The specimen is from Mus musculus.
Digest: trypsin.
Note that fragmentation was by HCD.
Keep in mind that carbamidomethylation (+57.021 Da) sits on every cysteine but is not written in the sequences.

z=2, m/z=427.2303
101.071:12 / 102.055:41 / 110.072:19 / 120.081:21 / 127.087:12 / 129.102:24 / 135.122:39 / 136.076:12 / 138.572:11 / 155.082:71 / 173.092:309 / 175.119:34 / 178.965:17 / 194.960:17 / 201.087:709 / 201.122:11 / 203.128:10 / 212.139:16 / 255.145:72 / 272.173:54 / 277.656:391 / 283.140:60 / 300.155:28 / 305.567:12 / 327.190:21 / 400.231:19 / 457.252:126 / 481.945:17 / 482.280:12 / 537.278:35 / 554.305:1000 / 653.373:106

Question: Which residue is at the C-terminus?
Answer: Arginine, written R.

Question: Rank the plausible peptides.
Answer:
- AEVPGQPR 0.99

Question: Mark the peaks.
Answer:
mz,ion
101.071,imm. Q
102.055,imm. E
127.087,int. PG-CO
155.082,int. PG
173.092,a2
175.119,y1
201.087,b2
255.145,y2-NH3
272.173,y2
277.656,y5++
283.140,int. PGQ
300.155,b3
327.190,y6++
400.231,y3
457.252,y4
537.278,y5-NH3
554.305,y5
653.373,y6

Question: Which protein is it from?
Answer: Aggrecan core protein (Acan, Q61282), residues 475 to 482.